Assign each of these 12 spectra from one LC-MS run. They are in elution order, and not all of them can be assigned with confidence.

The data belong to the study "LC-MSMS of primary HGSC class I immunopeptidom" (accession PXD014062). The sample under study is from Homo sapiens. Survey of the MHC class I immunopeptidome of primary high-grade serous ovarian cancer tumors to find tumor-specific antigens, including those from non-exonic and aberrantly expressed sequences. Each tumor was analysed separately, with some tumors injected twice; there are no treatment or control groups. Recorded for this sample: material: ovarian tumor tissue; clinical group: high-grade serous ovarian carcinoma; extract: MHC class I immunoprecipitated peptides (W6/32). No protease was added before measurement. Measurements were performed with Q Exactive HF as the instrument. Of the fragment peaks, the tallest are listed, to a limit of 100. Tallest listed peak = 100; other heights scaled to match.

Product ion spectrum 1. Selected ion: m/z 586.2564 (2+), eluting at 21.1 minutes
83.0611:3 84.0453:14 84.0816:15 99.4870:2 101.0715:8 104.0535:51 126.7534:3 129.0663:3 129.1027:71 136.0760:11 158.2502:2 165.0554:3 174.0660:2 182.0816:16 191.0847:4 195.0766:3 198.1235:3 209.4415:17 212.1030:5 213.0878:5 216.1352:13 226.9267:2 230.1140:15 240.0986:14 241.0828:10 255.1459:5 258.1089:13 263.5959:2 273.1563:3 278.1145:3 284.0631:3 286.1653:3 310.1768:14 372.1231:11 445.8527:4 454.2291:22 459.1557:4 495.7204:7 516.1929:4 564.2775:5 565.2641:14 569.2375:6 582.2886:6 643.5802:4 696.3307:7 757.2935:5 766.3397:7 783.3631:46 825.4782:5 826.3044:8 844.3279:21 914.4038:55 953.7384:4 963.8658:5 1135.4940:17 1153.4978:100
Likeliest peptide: QEMSNQGSKY
Confidence in the match: confident, 99%
Assignments: 84.0453 imm. E-H2O, 84.0816 imm. K-NH3, 101.0715 a1, 104.0535 imm. M, 136.0760 imm. Y, 182.0816 y1, 198.1235 internal SK-H2O, 216.1352 internal SK, 230.1140 a2, 240.0986 b2-H2O, 241.0828 b2-NH3, 255.1459 internal GSK-H2O, 258.1089 b2, 273.1563 internal GSK, 310.1768 y2, 372.1231 b3-NH3, 454.2291 y4, 459.1557 b4-NH3, 495.7204 b9^2+, 564.2775 y5-H2O, 565.2641 y5-NH3, 582.2886 y5, 696.3307 y6, 757.2935 b7-H2O, 766.3397 y7-NH3, 783.3631 y7, 844.3279 b8-H2O, 914.4038 y8

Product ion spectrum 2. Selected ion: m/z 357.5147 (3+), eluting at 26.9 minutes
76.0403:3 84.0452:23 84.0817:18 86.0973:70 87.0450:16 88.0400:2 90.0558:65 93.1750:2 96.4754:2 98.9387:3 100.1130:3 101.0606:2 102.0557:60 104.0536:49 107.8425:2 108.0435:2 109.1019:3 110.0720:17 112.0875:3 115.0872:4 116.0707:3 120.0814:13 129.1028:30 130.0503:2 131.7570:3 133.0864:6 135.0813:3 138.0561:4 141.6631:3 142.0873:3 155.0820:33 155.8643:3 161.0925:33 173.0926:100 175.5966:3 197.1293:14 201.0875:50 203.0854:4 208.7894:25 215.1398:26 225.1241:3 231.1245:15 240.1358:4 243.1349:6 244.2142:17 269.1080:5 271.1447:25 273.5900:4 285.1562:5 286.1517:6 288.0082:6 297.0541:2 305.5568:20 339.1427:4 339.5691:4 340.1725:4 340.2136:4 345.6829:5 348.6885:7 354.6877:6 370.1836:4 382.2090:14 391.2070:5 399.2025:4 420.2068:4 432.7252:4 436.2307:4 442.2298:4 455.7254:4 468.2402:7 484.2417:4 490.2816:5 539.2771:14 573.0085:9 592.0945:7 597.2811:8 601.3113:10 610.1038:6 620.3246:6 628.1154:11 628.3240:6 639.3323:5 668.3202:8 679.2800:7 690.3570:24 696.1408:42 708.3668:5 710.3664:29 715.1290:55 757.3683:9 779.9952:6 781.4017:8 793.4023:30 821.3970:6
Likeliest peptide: AELEKHMAAA
Confidence in the match: confident, 99%
Assignments: 84.0452 imm. E-H2O, 84.0817 imm. K-NH3, 86.0973 imm. L/I, 90.0558 y1, 102.0557 imm. E, 104.0536 imm. M, 110.0720 imm. H, 161.0925 y2, 173.0926 a2, 201.0875 b2, 345.6829 b6-H2O^2+, 354.6877 b6^2+, 370.1836 y7-H2O^2+, 420.2068 b7^2+, 455.7254 b8^2+, 468.2402 internal KHMA, 628.3240 y6, 690.3570 b6-H2O, 708.3668 b6, 757.3683 y7, 821.3970 b7-H2O

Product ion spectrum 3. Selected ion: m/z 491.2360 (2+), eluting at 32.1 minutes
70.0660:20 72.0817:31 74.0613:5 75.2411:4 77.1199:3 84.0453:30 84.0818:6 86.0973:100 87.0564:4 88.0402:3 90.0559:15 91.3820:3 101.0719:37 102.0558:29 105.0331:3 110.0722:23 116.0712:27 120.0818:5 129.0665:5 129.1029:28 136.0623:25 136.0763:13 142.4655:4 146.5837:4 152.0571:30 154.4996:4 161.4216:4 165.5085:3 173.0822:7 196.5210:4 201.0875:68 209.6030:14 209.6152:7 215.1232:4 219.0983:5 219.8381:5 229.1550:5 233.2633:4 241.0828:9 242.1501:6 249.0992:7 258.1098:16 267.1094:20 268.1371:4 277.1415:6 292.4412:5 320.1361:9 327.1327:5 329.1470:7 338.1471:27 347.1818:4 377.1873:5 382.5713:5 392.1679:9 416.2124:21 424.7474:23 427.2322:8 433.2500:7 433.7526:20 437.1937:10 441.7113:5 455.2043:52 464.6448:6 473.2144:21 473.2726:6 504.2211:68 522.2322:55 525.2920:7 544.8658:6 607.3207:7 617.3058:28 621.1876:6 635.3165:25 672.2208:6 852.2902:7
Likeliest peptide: HEAPSLQEA
Confidence in the match: confident, 99%
Assignments: 70.0660 imm. P, 84.0453 imm. E-H2O, 86.0973 imm. L/I, 90.0559 y1, 101.0719 imm. Q, 102.0558 imm. E, 110.0722 imm. H, 201.0875 y2-H2O, 219.0983 y2, 242.1501 internal LQ, 249.0992 b2-H2O, 258.1098 internal QE, 267.1094 b2, 320.1361 b3-H2O, 329.1470 y3-H2O, 338.1471 b3, 504.2211 b5-H2O, 522.2322 b5, 607.3207 a6, 617.3058 b6-H2O, 635.3165 b6

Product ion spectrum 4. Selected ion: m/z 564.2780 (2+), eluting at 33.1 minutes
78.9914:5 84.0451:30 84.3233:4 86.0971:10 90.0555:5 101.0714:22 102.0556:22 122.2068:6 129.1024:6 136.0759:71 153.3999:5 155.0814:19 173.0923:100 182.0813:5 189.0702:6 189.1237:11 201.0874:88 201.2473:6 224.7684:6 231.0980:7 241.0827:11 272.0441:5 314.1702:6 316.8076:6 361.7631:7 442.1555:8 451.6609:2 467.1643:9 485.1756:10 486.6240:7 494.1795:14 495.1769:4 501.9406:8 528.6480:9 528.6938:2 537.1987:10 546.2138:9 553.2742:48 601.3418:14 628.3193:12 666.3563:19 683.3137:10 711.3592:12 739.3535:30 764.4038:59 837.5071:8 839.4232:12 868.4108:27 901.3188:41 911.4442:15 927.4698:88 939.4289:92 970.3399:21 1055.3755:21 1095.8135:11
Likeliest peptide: AEYYRQQVA
Confidence in the match: confident, 99%
Assignments: 84.0451 imm. E-H2O, 90.0555 y1, 101.0714 imm. Q, 102.0556 imm. E, 136.0759 imm. Y, 173.0923 a2, 189.1237 y2, 201.0874 b2, 601.3418 y5, 683.3137 b5, 764.4038 y6, 911.4442 a7, 927.4698 y7, 939.4289 b7

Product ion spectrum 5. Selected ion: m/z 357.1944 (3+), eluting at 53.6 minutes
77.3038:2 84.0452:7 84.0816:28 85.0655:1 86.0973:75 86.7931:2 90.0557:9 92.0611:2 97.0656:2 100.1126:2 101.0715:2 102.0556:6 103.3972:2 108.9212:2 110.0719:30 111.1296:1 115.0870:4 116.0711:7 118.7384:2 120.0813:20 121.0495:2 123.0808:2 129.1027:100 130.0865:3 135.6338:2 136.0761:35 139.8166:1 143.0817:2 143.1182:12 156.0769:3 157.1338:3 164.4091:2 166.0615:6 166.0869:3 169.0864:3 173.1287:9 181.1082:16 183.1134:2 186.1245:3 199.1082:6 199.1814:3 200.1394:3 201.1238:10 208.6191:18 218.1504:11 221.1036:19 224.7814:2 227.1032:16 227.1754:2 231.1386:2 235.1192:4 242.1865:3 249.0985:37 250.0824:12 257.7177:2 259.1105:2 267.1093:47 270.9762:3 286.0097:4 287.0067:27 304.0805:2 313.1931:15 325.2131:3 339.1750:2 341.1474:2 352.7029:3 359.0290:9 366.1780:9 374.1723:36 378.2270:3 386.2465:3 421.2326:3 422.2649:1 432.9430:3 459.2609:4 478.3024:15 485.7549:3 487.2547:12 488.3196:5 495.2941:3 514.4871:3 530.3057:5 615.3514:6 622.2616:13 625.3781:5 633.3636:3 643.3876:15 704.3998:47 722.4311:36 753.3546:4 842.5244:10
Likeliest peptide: VEHPEFLKA
Confidence in the match: confident, 99%
Assignments: 84.0452 imm. E-H2O, 84.0816 imm. K-NH3, 86.0973 imm. L/I, 90.0557 y1, 102.0556 imm. E, 110.0719 imm. H, 120.0813 imm. F, 200.1394 y2-H2O, 201.1238 a2, 218.1504 y2, 352.7029 y6^2+, 366.1780 b3, 374.1723 internal PEF, 421.2326 y7^2+, 478.3024 y4, 485.7549 y8^2+, 487.2547 internal PEFL, 615.3514 internal PEFLK, 704.3998 y6

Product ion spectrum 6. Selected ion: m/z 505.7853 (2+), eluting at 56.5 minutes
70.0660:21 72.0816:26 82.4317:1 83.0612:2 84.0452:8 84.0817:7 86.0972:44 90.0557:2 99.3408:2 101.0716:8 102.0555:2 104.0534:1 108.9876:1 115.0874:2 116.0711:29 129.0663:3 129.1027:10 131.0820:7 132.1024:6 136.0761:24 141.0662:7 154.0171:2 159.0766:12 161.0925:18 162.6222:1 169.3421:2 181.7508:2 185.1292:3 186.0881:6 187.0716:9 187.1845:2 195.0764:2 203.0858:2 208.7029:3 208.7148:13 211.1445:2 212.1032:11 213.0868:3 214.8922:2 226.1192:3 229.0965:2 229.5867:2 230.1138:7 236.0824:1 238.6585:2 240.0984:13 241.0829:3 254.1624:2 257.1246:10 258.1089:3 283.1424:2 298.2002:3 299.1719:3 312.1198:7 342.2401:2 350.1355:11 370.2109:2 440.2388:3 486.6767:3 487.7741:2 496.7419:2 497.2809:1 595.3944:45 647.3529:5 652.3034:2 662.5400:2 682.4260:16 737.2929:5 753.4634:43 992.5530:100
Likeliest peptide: QEASPRPLL
Confidence in the match: confident, 99%
Assignments: 70.0660 imm. P, 84.0452 imm. E-H2O, 86.0972 imm. L/I, 101.0716 a1, 102.0555 imm. E, 132.1024 y1, 230.1138 a2, 240.0984 b2-H2O, 241.0829 b2-NH3, 258.1089 b2, 298.2002 y5^2+, 312.1198 b3-NH3, 342.2401 y3, 440.2388 b8^2+, 595.3944 y5, 652.3034 b6-NH3, 682.4260 y6, 753.4634 y7

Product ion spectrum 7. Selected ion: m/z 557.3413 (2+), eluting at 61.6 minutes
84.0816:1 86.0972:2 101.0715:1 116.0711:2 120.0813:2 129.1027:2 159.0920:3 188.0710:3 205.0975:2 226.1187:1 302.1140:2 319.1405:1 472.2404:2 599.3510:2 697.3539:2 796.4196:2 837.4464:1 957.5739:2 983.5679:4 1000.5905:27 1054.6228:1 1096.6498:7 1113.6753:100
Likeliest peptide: no confident match

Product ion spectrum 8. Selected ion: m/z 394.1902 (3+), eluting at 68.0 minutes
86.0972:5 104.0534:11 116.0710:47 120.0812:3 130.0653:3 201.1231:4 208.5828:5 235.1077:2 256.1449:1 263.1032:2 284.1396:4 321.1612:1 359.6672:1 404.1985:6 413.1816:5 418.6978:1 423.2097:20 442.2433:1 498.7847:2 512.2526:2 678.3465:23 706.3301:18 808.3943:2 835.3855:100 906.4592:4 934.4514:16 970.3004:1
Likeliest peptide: REHPWEVMP
Confidence in the match: confident, 99%
Assignments: 104.0534 imm. M, 116.0710 y1, 256.1449 internal PW-CO, 284.1396 internal PW, 413.1816 internal PWE, 423.2097 b3, 512.2526 internal PWEV, 835.3855 b6, 906.4592 a7, 934.4514 b7

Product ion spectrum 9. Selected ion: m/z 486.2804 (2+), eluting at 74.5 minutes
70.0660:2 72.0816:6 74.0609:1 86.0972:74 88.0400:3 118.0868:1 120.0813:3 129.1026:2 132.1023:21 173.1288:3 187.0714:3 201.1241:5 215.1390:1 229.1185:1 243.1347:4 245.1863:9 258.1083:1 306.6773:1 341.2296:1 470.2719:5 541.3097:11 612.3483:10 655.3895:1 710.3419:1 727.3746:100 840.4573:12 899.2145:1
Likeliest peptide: RLAEAADLL
Confidence in the match: fairly confident, 95%
Assignments: 86.0972 imm. L/I, 88.0400 imm. D, 132.1023 y1, 187.0714 internal AD, 201.1241 internal DL-CO, 229.1185 internal DL, 245.1863 y2, 258.1083 internal AAD, 306.6773 b6^2+, 341.2296 b3, 470.2719 b4, 541.3097 b5, 612.3483 b6, 710.3419 b7-NH3, 727.3746 b7, 840.4573 b8

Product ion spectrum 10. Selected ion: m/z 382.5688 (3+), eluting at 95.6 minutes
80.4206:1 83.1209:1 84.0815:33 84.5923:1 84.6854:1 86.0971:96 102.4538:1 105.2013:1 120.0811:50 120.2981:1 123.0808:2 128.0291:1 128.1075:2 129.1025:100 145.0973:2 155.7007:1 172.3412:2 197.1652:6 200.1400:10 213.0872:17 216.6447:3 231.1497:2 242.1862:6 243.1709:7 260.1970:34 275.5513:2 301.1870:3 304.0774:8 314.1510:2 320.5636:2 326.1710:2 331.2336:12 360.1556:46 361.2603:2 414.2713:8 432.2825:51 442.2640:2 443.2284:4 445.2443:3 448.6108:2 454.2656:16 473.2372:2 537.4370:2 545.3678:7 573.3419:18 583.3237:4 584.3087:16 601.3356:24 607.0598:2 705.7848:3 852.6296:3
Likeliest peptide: KLPDFLTAKL
Confidence in the match: confident, 99%
Assignments: 84.0815 imm. K-NH3, 86.0971 imm. L/I, 120.0811 imm. F, 200.1400 internal AK, 213.0872 internal PD, 216.6447 y4^2+, 242.1862 b2, 243.1709 y2-NH3, 260.1970 y2, 301.1870 internal TAK, 326.1710 internal LPD, 331.2336 y3, 360.1556 internal PDF, 414.2713 y4-H2O, 432.2825 y4, 454.2656 b4, 473.2372 internal LPDF, 545.3678 y5, 573.3419 a5, 583.3237 b5-H2O, 584.3087 b5-NH3, 601.3356 b5

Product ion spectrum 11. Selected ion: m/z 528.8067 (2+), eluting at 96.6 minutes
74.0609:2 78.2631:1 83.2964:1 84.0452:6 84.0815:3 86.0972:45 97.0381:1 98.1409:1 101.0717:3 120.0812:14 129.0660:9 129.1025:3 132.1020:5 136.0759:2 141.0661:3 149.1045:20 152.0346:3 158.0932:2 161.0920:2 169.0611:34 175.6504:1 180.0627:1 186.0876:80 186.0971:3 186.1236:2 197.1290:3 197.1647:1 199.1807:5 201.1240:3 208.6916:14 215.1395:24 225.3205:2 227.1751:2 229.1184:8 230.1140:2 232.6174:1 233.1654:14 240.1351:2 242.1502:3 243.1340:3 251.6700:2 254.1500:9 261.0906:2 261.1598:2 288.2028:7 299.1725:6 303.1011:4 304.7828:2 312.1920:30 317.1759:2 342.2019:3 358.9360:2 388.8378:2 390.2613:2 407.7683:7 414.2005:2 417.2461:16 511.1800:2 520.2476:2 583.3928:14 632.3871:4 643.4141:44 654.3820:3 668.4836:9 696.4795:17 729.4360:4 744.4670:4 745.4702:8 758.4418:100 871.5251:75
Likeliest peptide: GQIDLLERL
Confidence in the match: confident, 99%
Assignments: 84.0452 imm. E-H2O, 86.0972 imm. L/I, 101.0717 imm. Q, 132.1020 y1, 158.0932 a2, 169.0611 b2-NH3, 186.0876 b2, 199.1807 internal LL-CO, 201.1240 internal ID-CO, 215.1395 internal LE-CO, 227.1751 internal LL, 229.1184 internal ID, 242.1502 internal QI, 243.1340 internal LE, 288.2028 y2, 299.1725 b3, 342.2019 internal IDL, 414.2005 b4, 417.2461 y3, 643.4141 y5, 758.4418 y6, 871.5251 y7

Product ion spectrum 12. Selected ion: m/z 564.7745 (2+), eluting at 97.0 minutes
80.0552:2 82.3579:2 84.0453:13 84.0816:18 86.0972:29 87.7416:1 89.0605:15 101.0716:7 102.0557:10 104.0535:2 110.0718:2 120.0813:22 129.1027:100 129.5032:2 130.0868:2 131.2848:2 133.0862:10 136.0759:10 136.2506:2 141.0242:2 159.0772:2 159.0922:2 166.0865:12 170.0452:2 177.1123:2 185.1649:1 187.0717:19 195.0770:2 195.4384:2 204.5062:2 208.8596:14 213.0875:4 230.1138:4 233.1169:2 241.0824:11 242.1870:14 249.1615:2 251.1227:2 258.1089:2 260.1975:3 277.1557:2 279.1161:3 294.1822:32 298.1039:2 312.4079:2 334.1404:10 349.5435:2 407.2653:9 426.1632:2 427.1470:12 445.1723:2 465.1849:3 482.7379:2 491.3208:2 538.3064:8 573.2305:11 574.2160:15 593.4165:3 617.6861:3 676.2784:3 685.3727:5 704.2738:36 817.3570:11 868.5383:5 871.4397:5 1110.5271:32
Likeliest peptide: QEGEFMLKF
Confidence in the match: confident, 99%
Assignments: 84.0453 imm. E-H2O, 84.0816 imm. K-NH3, 86.0972 imm. L/I, 101.0716 a1, 102.0557 imm. E, 104.0535 imm. M, 120.0813 imm. F, 159.0772 internal EG-CO, 166.0865 y1, 187.0717 internal EG, 230.1138 a2, 241.0824 b2-NH3, 242.1870 internal LK, 251.1227 internal FM-CO, 258.1089 b2, 277.1557 y2-NH3, 279.1161 internal FM, 294.1822 y2, 298.1039 b3-NH3, 334.1404 internal GEF, 407.2653 y3, 426.1632 b4-H2O, 427.1470 b4-NH3, 538.3064 y4, 573.2305 b5-H2O, 574.2160 b5-NH3, 685.3727 y5, 704.2738 b6-H2O, 817.3570 b7-H2O, 871.4397 y7